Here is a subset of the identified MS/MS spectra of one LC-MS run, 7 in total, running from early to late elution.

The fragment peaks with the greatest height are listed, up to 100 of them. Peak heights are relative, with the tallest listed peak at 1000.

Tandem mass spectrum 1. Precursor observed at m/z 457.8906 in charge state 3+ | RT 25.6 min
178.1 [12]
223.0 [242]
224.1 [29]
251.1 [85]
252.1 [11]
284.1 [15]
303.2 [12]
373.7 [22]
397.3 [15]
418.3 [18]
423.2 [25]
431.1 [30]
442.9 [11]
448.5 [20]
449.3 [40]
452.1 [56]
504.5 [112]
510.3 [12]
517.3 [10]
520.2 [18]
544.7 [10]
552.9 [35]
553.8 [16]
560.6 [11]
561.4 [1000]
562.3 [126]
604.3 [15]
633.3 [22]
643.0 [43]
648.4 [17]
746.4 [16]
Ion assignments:
  223.0 a2
  251.1 b2
  373.7 y6++
  431.1 y7++
  452.1 precursor-H2O+++
  504.5 y8++
  561.4 y9++
  643.0 y10++
Rank 1: SYNFDEVVN[Deamidated]RK
How sure: high
Other possibilities: none
Elemental formula: C60H90N16O21 | Matched intensity: 75%

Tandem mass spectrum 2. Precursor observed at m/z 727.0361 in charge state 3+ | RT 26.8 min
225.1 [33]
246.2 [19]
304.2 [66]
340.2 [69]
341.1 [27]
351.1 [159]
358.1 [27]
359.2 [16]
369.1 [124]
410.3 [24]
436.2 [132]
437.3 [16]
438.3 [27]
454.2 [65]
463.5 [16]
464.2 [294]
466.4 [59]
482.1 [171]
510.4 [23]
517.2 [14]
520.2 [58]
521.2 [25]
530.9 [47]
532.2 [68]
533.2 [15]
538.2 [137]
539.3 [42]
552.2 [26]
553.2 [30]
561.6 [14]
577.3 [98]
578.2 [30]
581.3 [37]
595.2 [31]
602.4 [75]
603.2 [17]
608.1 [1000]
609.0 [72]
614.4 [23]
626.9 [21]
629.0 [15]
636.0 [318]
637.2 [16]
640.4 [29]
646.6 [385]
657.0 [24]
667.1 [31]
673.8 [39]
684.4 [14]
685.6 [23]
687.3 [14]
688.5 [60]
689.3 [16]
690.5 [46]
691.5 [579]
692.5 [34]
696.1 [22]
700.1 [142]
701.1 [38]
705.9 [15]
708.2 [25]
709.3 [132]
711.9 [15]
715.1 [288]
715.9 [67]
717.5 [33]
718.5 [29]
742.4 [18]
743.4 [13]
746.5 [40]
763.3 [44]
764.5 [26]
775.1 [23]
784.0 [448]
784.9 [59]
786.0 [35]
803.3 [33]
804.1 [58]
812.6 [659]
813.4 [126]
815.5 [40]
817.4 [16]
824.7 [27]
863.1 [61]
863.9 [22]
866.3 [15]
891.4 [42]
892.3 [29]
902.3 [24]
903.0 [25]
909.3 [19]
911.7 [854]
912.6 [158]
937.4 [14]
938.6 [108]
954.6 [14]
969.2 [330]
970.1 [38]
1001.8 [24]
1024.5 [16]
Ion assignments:
  225.1 b2-H2O
  304.2 y2
  340.2 b3-H2O
  358.1 b3
  532.2 y4
  533.2 y4 isotope
  538.2 b5-H2O
  539.3 b5-H2O isotope
  608.1 y17+++
  636.0 y11++
  646.6 y18+++
  688.5 y6
  689.3 y6 isotope
  700.1 y12++
  784.0 y14++
  803.3 y7
  812.6 y15++
  863.1 y16++
  911.7 y17++
  938.6 b18++
  969.2 y18++
Rank 1: ELDPTGPAQPIEKN[Deamidated]GVIDER
How sure: high
Other possibilities: none
Elemental formula: C93H151N25O35 | Matched intensity: 53%

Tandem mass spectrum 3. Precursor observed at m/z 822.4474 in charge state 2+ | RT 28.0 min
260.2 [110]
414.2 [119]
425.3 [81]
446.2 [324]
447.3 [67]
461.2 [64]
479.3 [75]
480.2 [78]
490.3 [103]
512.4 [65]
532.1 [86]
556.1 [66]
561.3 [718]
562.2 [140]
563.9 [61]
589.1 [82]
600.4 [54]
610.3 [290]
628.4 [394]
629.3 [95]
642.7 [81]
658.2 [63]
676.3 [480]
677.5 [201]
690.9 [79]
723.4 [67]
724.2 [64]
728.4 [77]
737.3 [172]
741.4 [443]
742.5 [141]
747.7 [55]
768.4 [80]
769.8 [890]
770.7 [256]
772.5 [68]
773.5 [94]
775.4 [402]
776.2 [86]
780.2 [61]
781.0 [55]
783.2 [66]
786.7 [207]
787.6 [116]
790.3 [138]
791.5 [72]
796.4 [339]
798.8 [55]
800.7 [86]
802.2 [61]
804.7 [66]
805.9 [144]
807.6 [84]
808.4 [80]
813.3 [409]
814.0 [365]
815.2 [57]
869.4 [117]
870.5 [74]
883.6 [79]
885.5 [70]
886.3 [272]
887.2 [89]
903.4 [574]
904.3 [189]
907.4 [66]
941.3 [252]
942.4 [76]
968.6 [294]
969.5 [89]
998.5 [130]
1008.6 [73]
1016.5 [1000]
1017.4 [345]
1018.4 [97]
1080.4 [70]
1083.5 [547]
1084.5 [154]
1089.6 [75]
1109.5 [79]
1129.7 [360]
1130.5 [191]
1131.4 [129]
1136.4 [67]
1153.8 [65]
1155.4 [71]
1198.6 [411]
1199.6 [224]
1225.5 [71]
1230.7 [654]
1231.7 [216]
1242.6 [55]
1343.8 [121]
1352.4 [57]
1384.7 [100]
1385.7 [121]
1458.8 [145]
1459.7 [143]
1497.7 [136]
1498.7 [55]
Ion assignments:
  260.2 y2
  414.2 b4
  446.2 y4
  447.3 y4 isotope
  561.3 y5
  562.2 y5 isotope
  600.4 a6
  610.3 b6-H2O
  628.4 b6
  629.3 b6 isotope
  676.3 y6
  677.5 y6 isotope
  723.4 b7-H2O
  741.4 b7
  742.5 b7 isotope
  775.4 y7
  776.2 y7 isotope
  813.3 precursor-H2O++
  869.4 b8
  870.5 b8 isotope
  885.5 y8-H2O
  903.4 y8
  904.3 y8 isotope
  968.6 b9
  969.5 b9 isotope
  1016.5 y9
  1017.4 y9 isotope
  1083.5 b10
  1084.5 b10 isotope
  1129.7 y10
  1130.5 y10 isotope
  1198.6 b11
  1199.6 b11 isotope
  1230.7 y11
  1231.7 y11 isotope
  1343.8 y12
  1384.7 b13
  1458.8 y13
  1459.7 y13 isotope
  1497.7 b14
  1498.7 b14 isotope
Rank 1: GKDITIIQVDN[Deamidated]GELK
How sure: high
Other possibilities: none
Elemental formula: C71H122N18O26 | Matched intensity: 61%

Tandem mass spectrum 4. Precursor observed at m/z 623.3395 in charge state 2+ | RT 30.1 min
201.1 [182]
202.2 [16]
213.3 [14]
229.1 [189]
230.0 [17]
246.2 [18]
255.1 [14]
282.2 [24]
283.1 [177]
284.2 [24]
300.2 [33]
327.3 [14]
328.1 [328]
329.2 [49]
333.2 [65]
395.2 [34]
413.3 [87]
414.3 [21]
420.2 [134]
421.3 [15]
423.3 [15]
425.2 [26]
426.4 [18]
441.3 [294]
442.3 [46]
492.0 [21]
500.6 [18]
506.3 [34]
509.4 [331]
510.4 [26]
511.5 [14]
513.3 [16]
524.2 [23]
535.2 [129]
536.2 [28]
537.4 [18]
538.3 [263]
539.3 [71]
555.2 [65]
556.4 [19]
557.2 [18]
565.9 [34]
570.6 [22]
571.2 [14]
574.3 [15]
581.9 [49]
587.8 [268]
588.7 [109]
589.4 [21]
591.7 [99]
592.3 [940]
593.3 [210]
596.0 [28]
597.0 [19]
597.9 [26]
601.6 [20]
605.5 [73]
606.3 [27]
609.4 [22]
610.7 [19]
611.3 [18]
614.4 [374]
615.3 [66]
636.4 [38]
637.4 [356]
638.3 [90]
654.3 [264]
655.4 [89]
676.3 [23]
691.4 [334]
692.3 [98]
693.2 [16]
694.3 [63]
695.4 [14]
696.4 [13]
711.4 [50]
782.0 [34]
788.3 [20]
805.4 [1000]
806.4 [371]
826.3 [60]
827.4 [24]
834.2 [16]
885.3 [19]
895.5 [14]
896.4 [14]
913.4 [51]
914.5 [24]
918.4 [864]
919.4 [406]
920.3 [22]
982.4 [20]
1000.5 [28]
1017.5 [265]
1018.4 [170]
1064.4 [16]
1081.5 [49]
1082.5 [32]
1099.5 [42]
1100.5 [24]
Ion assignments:
  201.1 a2
  229.1 b2
  300.2 a3
  328.1 b3
  333.2 y3
  413.3 a4
  420.2 y4
  421.3 y4 isotope
  441.3 b4
  442.3 b4 isotope
  509.4 y10++
  535.2 y5
  536.2 y5 isotope
  538.3 b5-NH3
  539.3 b5-NH3 isotope
  555.2 b5
  556.4 b5 isotope
  565.9 y11++
  592.3 y6
  593.3 y6 isotope
  614.4 precursor-H2O++
  636.4 b6-H2O
  637.4 b6-NH3
  638.3 b6-NH3 isotope
  654.3 b6
  655.4 b6 isotope
  691.4 y7
  692.3 y7 isotope
  694.3 b7-NH3
  695.4 b7-NH3 isotope
  711.4 b7
  805.4 y8
  806.4 y8 isotope
  826.3 b8
  827.4 b8 isotope
  913.4 b9
  914.5 b9 isotope
  918.4 y9
  919.4 y9 isotope
  982.4 b10-H2O
  1017.5 y10
  1018.4 y10 isotope
  1081.5 b11-H2O
  1099.5 b11
  1100.5 b11 isotope
Rank 1: N[Deamidated]LVLNVGDSSVK
How sure: high
Other possibilities: none
Elemental formula: C53H92N14O20 | Matched intensity: 82%

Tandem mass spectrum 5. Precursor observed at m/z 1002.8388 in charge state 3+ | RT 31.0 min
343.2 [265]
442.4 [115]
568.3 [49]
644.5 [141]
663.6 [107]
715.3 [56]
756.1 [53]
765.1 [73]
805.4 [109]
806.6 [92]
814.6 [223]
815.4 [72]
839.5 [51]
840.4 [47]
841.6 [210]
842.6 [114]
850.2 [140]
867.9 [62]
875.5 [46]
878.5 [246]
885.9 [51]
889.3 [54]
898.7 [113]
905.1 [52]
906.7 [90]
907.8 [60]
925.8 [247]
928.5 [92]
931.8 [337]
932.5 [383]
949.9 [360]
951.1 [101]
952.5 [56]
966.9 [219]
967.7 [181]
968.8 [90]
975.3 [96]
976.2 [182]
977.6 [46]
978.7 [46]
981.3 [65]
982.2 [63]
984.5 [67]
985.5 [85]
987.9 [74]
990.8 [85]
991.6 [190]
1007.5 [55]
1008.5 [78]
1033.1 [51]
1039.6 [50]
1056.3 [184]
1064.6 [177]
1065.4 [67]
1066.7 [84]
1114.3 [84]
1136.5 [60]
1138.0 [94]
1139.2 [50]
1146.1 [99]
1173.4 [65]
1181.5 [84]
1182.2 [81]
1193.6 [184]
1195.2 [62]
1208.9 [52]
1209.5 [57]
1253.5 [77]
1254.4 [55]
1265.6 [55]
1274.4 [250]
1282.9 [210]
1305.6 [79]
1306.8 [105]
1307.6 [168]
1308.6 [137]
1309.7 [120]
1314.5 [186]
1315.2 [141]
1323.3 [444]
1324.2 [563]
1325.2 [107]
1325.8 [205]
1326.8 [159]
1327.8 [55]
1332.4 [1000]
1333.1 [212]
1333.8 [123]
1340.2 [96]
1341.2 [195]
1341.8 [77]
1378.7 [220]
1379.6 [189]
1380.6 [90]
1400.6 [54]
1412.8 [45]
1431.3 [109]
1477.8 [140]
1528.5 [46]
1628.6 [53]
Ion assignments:
  343.2 y3
  442.4 y4
  644.5 y6
  715.3 y7
  765.1 b13++
  805.4 b14-H2O++
  814.6 b14++
  850.2 b15++
  878.5 y8
  928.5 b8
  1007.5 y9
  1039.6 y18++
  1064.6 b18++
  1146.1 b19++
  1181.5 b20++
  1193.6 y10
  1282.9 b22++
  1307.6 y11
  1308.6 y11 isotope
  1323.3 b23-H2O++
  1332.4 b23++
  1378.7 y12
  1379.6 y12 isotope
  1400.6 b12
  1477.8 y13
  1528.5 b13
Rank 1: ALEM[Oxidation]KPLETQENQVANWEYATTVPVK via the M+1 peak
How sure: high
Other possibilities: none
Elemental formula: C133H209N33O44S | Matched intensity: 36%

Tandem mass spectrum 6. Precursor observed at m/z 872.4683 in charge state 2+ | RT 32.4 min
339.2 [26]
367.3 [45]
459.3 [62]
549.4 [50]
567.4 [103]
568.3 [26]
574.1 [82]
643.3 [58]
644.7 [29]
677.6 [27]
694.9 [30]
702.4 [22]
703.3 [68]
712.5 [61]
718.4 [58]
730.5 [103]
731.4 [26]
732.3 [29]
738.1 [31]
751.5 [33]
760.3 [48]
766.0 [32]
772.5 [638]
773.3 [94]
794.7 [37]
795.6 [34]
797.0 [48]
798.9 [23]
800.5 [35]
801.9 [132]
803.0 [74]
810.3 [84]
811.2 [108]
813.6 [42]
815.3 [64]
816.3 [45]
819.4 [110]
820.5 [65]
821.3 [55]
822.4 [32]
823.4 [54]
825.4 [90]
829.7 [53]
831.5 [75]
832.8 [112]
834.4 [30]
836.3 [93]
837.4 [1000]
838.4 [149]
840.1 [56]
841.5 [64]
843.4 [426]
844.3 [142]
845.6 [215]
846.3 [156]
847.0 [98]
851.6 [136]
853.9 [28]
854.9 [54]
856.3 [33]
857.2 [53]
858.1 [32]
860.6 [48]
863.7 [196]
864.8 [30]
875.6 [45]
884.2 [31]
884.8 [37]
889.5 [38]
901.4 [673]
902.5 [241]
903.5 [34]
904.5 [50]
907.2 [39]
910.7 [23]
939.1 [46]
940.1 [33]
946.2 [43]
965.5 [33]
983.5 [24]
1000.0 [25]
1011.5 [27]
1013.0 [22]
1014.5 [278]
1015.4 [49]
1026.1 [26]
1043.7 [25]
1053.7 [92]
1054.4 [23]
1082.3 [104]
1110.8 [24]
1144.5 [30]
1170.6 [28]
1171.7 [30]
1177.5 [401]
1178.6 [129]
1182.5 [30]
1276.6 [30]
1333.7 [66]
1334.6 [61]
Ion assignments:
  459.3 y4
  549.4 b6-H2O
  567.4 b6
  568.3 b6 isotope
  574.1 y5
  702.4 a7
  703.3 y6
  712.5 b7-H2O
  730.5 b7
  731.4 b7 isotope
  772.5 y14++
  825.4 b8-H2O
  843.4 b8
  844.3 b8 isotope
  863.7 precursor-H2O++
  901.4 y8
  902.5 y8 isotope
  1014.5 y9
  1015.4 y9 isotope
  1170.6 b11
  1177.5 y10
  1178.6 y10 isotope
  1276.6 y11
  1333.7 y12
  1334.6 y12 isotope
Rank 1: LSPIGVYIPTEN[Deamidated]NVAR
How sure: fairly high
Other possibilities: LSPIGVYIPTENN[Deamidated]VAR, very low
Elemental formula: C78H126N20O25 | Matched intensity: 45%

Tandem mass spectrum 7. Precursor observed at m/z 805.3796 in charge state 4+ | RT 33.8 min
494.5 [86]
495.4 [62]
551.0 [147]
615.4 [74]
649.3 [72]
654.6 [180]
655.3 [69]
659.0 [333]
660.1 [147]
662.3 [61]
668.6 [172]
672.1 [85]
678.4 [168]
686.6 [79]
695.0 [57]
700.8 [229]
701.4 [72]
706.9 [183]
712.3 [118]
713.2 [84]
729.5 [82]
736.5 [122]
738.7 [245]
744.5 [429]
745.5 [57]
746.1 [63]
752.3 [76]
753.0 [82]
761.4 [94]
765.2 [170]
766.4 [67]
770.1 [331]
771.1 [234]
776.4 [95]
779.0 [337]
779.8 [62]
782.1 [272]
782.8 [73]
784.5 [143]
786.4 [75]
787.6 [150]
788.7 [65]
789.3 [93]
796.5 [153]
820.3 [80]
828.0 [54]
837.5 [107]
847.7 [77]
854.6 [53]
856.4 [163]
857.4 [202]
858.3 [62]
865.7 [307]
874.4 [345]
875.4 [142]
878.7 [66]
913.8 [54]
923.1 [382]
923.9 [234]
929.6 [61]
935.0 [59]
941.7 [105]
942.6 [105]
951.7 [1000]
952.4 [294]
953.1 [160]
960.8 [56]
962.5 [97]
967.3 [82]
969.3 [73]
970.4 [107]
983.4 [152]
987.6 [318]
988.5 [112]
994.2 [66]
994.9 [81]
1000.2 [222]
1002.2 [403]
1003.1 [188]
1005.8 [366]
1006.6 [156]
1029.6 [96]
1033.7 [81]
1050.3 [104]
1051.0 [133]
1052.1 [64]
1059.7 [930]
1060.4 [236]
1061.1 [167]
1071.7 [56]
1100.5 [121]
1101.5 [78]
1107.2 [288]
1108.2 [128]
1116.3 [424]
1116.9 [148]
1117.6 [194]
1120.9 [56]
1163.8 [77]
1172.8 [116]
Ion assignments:
  744.5 y21+++
  761.4 b7
  856.4 b8-H2O or y16-H2O++
  865.7 y16++
  874.4 b8 or b17++
  923.1 y17++
  951.7 y18++
  970.4 b9-NH3
  987.6 b9
  988.5 b9 isotope
  1002.2 y19++
  1005.8 y28+++
  1059.7 y20++
  1100.5 b10
  1101.5 b10 isotope
  1116.3 y21++
  1172.8 y22++
Rank 1: MANDDLTIIIDTGDGDSYGEGGNHFLHAIR via the M+1 peak
How sure: fairly high
Other possibilities: none
Elemental formula: C137H209N39O49S | Matched intensity: 35%

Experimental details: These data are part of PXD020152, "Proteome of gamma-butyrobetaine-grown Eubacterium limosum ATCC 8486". The sample was sourced from Eubacterium limosum. Recorded for this sample: strain: ATCC 8486; genome: CP019962.1; material: cells; treatment: gamma-butyrobetaine as growth substrate; dose: 50 mM; medium: defined anaerobic low salt medium. The proteins were cleaved with trypsin. Measured on Orbitrap Fusion. Fragment tolerance: 0.5 m/z.